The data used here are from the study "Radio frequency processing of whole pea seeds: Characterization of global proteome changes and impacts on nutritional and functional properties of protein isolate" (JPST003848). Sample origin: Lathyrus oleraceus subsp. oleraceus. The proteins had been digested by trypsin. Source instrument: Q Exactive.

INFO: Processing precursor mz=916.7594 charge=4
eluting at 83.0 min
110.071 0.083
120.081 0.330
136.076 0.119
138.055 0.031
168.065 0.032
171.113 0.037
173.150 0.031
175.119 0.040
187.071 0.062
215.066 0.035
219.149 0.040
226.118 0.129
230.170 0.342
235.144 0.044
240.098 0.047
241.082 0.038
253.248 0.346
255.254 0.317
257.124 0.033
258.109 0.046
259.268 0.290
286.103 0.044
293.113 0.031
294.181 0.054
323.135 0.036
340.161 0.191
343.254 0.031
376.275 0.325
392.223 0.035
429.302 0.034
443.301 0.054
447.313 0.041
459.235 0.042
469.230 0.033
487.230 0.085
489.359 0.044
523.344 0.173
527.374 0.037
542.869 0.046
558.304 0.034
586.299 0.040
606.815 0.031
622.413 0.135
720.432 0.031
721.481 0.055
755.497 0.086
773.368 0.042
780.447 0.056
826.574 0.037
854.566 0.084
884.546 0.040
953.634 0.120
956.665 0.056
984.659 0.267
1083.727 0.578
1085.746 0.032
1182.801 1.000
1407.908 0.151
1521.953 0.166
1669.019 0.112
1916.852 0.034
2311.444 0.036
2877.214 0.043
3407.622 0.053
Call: [TMT6plex]-KGQLVVVPQNFVVAEQAGEEEGLEYVVFK[TMT6plex] (moderate) or K[TMT6plex]GQLVVVPQNFVVAEQAGEEEGLEYVVFK[TMT6plex] (very low)
Same sequence; the site is what is uncertain.
Measured neutral mass: 3663.008 Da
What each peak is, taking the likeliest candidate: imm(F) = 120.081; imm(Y) = 136.076; cleaved tag = 230.170; internal AGE-H2O = 240.098; internal QAG = 257.124; internal AGE = 258.109; internal PQN = 340.161; y_1+ = 376.275; internal PQNF = 487.230; y_2+ = 523.344; internal PQNFV = 586.299; y_3+ = 622.413; b_11++ = 720.432; y_4+ = 721.481; b_5+ = 755.497; a_6+ = 826.574; b_6+ = 854.566; y_5+ = 884.546; b_7+ = 953.634